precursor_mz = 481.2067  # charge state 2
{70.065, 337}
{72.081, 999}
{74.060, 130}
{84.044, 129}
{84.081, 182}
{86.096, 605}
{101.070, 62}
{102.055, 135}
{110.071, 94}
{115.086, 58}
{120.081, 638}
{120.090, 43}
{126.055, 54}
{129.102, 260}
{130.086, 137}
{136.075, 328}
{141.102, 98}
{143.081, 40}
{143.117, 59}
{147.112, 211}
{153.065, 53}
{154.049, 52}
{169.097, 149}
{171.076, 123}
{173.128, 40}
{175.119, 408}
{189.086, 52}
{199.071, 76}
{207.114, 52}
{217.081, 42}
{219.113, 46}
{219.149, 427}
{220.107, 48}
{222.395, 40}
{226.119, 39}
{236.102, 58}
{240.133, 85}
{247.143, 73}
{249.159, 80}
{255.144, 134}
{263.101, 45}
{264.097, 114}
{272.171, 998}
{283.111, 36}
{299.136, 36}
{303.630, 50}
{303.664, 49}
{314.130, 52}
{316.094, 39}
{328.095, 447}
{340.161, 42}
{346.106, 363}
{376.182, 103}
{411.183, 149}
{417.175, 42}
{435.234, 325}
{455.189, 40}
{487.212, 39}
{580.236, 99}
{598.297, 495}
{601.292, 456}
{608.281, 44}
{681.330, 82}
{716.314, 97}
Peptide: ESM[+15.9949]YYPR (0.98)
PTMs: oxidation on M3; Formula: C42H60N10O14S; Calculated monoisotopic mass: 960.4011 Da; Precursor error: -2.4 ppm; Protein match: Ganglioside-induced differentiation-associated protein 1 (GDAP1, Q8TB36); Observed mass: 960.399 Da
Interpreted peaks:
| m/z | ion |
|---|---|
| 70.065 | P immonium |
| 84.044 | E-H2O immonium |
| 102.055 | a1 |
| 136.075 | Y immonium |
| 175.119 | y1 |
| 189.086 | a2 |
| 199.071 | b2-H2O |
| 217.081 | b2 |
| 255.144 | y2-NH3 |
| 272.171 | y2 |
| 346.106 | b3-H2O |
| 435.234 | y3 |
| 598.297 | y4 |
| 681.330 | y5-CH4SO |

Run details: The study covers Caenorhabditis elegans and Homo sapiens. The peptides come from proteins digested with trypsin. Fragmentation was carried out by HCD, with Q Exactive HF as the instrument.